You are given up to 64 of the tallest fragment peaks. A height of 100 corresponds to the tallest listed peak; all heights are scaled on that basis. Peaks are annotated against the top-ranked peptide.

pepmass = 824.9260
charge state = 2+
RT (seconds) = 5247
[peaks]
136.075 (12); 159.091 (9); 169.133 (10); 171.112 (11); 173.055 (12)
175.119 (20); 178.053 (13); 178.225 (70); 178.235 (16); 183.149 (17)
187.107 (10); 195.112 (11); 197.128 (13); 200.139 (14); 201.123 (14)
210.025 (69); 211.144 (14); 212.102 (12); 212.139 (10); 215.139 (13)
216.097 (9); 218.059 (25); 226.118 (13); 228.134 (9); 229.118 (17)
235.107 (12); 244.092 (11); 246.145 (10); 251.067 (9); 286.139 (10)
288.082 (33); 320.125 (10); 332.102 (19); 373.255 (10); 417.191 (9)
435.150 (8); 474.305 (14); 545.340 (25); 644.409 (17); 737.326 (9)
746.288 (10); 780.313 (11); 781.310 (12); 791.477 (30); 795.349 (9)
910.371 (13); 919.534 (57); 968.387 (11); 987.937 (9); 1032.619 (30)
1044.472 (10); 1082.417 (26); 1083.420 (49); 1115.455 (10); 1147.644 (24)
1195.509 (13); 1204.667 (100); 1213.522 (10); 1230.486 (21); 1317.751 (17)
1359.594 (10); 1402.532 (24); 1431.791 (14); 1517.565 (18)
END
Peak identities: 175.119 (y1), 373.255 (y3), 474.305 (y4), 545.340 (y5), 644.409 (y6), 791.477 (y7), 919.534 (y8), 1032.619 (y9), 1147.644 (y10), 1204.667 (y11), 1317.751 (y12), 1431.791 (y13), 218.059 (b2), 332.102 (b3), 286.139 (LGD internal)
Peptide matches: {"GC(cam)NLGDIQFVATVVR": "high, 99%"}
Mods: carbamidomethylation on C2 | Formula: C71H117N21O22S | Mass error: -1.7 ppm | Backbone bonds with an ion: 12 of 14 | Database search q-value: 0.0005 | Measured neutral mass: 1647.837 Da | Residues the ladder does not order: G1-C2

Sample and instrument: This sample is of Magallana hongkongensis origin. Sample details: material: larval shell; time: larva. The protease used was trypsin. Instrument used: Orbitrap Fusion Lumos. Fragmentation used: HCD.